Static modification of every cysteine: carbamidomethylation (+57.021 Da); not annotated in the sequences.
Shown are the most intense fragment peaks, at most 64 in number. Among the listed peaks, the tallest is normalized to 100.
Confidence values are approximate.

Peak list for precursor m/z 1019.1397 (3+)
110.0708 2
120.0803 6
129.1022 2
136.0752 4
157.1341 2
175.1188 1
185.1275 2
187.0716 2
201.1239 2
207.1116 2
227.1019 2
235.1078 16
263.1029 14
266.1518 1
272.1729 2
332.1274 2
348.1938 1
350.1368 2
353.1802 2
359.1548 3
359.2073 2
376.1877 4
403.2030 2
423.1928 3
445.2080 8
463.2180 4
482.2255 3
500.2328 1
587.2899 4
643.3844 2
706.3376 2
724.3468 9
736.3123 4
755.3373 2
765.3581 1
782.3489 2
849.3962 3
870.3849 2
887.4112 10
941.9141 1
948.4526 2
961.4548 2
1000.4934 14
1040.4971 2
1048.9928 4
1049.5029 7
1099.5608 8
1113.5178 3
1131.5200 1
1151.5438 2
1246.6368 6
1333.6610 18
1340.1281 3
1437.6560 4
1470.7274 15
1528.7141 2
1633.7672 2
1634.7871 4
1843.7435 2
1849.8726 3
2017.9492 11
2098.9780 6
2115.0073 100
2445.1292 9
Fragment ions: 110.0708 immonium H | 120.0803 immonium F | 136.0752 immonium Y | 175.1188 y1+ | 187.0716 int. GE | 201.1239 int. IS | 227.1019 int. EP | 235.1078 a2+ | 263.1029 b2+ | 266.1518 int. PPA | 272.1729 y2+ | 348.1938 a3+ | 353.1802 int. PPAS | 359.2073 y3+ | 376.1877 b3+ | 445.2080 b4-H2O+ | 463.2180 b4+ | 482.2255 int. PPASE | 587.2899 y5+ | 706.3376 y6-H2O+ | 724.3468 y6+ | 870.3849 y7-NH3+ | 887.4112 y7+ | 1000.4934 y8+ | 1048.9928 y18-H2O++ | 1049.5029 y18-NH3++ | 1099.5608 y9+ | 1113.5178 y19-H2O++ | 1246.6368 y10+ | 1333.6610 y11+ | 1340.1281 y24++ | 1470.7274 y12+ | 1633.7672 y13+ | 1849.8726 y15+ | 2017.9492 y17+ | 2115.0073 y18+ | 2445.1292 y22+
Top candidate: DFISFGSGEPPASEYHSFVLYHNNSPR selected as M+1
Confidence: confident
Elemental formula: C139H192N36O43 | Calculated mass: 3053.3944 Da | Explained intensity: 83% | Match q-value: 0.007 | From protein: Dedicator of cytokinesis protein 4 (DOCK4, Q8N1I0) | Position in protein: 440-466 | Species: Homo sapiens | Neutral mass: 3054.397 Da (M+1 peak) | Order not fixed by the main ion series: D1-F2, G6-E9, P11-A12, S13-E14

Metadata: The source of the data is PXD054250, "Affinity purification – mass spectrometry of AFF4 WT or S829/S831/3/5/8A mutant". Derived from Homo sapiens. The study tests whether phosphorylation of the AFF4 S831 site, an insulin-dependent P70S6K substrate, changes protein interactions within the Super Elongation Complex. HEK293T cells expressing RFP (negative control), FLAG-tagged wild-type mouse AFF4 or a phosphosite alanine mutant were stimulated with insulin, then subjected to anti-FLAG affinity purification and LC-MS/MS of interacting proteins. Sample details: strain: HEK293T; material: cells; treatment: insulin; dose: 100 nM; time: 30 min; extract: anti-FLAG immunoprecipitation. The peptides come from proteins digested with trypsin. Instrument used: Orbitrap Fusion Lumos. Charge deconvolution was applied to those fragments whose charge was readable.